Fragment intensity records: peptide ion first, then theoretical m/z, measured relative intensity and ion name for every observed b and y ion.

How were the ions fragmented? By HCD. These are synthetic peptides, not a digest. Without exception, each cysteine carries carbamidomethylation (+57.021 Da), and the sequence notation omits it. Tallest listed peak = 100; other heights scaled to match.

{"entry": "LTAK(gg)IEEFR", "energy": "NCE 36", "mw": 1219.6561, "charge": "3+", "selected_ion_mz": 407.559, "moz": [175.119,215.139,322.187,451.230,468.251,528.314,580.273,693.357,935.495], "height": [40.0,17.0,73.0,41.0,2.0,3.0,92.0,100.0,14.0], "ann": ["y1","b2","y2","y3","y6²⁺","b4","y4","y5","y6"]}

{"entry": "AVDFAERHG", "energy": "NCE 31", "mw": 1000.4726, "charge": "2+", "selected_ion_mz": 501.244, "moz": [171.113,213.098,286.140,358.677,369.199,416.191,463.728,465.725,498.242,569.279,716.347,831.374], "height": [36.0,9.0,28.0,15.0,9.0,33.0,4.0,18.0,15.0,41.0,33.0,100.0], "ann": ["b2","y2","b3","y6²⁺","y3","y7²⁺","b8²⁺","y8²⁺","y4","y5","y6","y7"]}

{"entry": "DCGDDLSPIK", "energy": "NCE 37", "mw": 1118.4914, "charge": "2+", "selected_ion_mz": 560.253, "moz": [147.113,260.197,276.065,333.086,357.250,444.282,448.113,502.740,557.366,563.140,672.393,787.420,844.441,1004.472], "height": [32.0,13.0,20.0,7.0,100.0,40.0,6.0,1.0,19.0,2.0,19.0,14.0,67.0,1.0], "ann": ["y1","y2","b2","b3","y3","y4","b4","y9²⁺","y5","b5","y6","y7","y8","y9"]}

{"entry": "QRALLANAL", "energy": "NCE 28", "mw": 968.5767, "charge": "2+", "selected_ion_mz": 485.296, "moz": [132.102,203.139,285.167,291.690,317.182,327.208,356.204,384.230,388.219,419.748,469.288,582.372,653.409,767.452,838.489], "height": [26.0,32.0,4.0,7.0,6.0,12.0,3.0,44.0,3.0,36.0,24.0,62.0,75.0,100.0,39.0], "ann": ["y1","y2","b2","b5²⁺","y3","b6²⁺","b3","b7²⁺","y4","b8²⁺","b4","b5","b6","b7","b8"]}

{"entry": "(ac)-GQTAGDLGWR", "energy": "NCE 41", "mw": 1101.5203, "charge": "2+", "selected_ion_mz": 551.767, "moz": [175.119,228.098,329.146,361.198,400.183,418.220,502.251,531.304,646.331,703.352,774.389,875.437], "height": [87.0,38.0,11.0,7.0,2.0,25.0,2.0,100.0,11.0,60.0,39.0,23.0], "ann": ["y1","b2","b3","y2","b4","y3","y9²⁺","y4","y5","y6","y7","y8"]}

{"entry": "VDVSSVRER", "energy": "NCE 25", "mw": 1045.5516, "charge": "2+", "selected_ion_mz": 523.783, "moz": [175.119,215.103,314.171,367.201,416.735,474.249,733.395,872.447], "height": [6.0,2.0,1.0,2.0,100.0,2.0,1.0,5.0], "ann": ["y1","b2","b3","y6²⁺","y7²⁺","y8²⁺","y6","b8"]}

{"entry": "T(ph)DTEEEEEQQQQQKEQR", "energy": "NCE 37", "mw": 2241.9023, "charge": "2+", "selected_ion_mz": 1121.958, "moz": [175.119,303.178,432.220,560.315,688.374,729.850,794.372,816.432,923.414,944.491,973.938,1072.549,1200.608,1329.651,1458.693,1587.736], "height": [51.0,100.0,81.0,78.0,78.0,12.0,20.0,80.0,12.0,86.0,21.0,96.0,95.0,74.0,45.0,23.0], "ann": ["y1","y2","y3","y4","y5","y11²⁺","y12²⁺","y6","y14²⁺","y7","y15²⁺","y8","y9","y10","y11","y12"]}

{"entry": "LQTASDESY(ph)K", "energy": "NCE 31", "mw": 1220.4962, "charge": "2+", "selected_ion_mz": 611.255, "moz": [147.113,242.150,343.198,390.142,404.642,440.160,477.174,554.713,606.217,721.244,808.276,879.313,980.361], "height": [1.0,43.0,8.0,6.0,1.0,1.0,13.0,2.0,9.0,10.0,30.0,27.0,100.0], "ann": ["y1","b2","b3","y2","y6²⁺","y7²⁺","y3","y9²⁺","y4","y5","y6","y7","y8"]}

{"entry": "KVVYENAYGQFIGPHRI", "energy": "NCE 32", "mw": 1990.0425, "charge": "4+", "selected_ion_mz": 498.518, "moz": [132.102,228.171,261.661,288.203,290.172,310.176,327.239,346.714,367.198,396.549,402.716,420.248,425.262,458.242,484.277,490.302,512.788,522.315,579.336,594.320,619.345,629.838,692.420,733.388,804.425,839.489,1024.569], "height": [6.0,6.0,6.0,14.9,17.9,4.5,28.4,11.9,4.5,6.0,3.0,22.4,6.0,1.5,4.5,22.4,55.2,28.4,100.0,20.9,17.9,4.5,26.9,16.4,13.4,20.9,4.5], "ann": ["y1","b2","y4²⁺","y2","y5²⁺","b5²⁺","b3","y6²⁺","b6²⁺","y10³⁺","b7²⁺","y7²⁺","y3","y12³⁺","y8²⁺","b4","y9²⁺","y4","y5","y10²⁺","b5","y11²⁺","y6","b6","b7","y7","y9"]}

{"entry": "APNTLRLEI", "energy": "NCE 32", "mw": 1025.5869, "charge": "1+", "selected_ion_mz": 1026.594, "moz": [169.097,384.188,497.272,530.330,643.414,653.373,744.461,766.457,858.504,895.500], "height": [13.3,33.3,20.0,23.3,20.0,80.0,20.0,10.0,16.7,100.0], "ann": ["b2","b4","b5","y4","y5","b6","y6","b7","y7","b8"]}

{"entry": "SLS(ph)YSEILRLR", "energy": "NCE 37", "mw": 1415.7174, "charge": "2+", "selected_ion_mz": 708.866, "moz": [175.119,201.123,288.203,335.740,400.261,443.777,444.304,525.309,557.388,608.808,670.472,799.515,886.547,1049.610], "height": [100.0,23.0,27.0,31.0,8.0,23.0,13.0,72.0,18.0,5.0,26.0,17.0,44.0,30.0], "ann": ["y1","b2","y2","y5²⁺","y6²⁺","y7²⁺","y3","y8²⁺","y4","y9²⁺","y5","y6","y7","y8"]}

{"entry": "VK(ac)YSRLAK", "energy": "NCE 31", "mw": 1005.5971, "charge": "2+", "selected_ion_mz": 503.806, "moz": [147.113,218.150,270.181,331.234,338.692,395.235,430.753,433.245,454.272,487.335,574.367,676.378,737.430,789.462,860.499,907.536], "height": [14.0,4.0,31.0,2.0,3.0,5.0,3.0,2.0,41.0,2.0,15.0,5.0,100.0,5.0,13.0,20.0], "ann": ["y1","y2","b2","y3","b5²⁺","b6²⁺","b7²⁺","b3","y7²⁺","y4","y5","b5","y6","b6","b7","y7"]}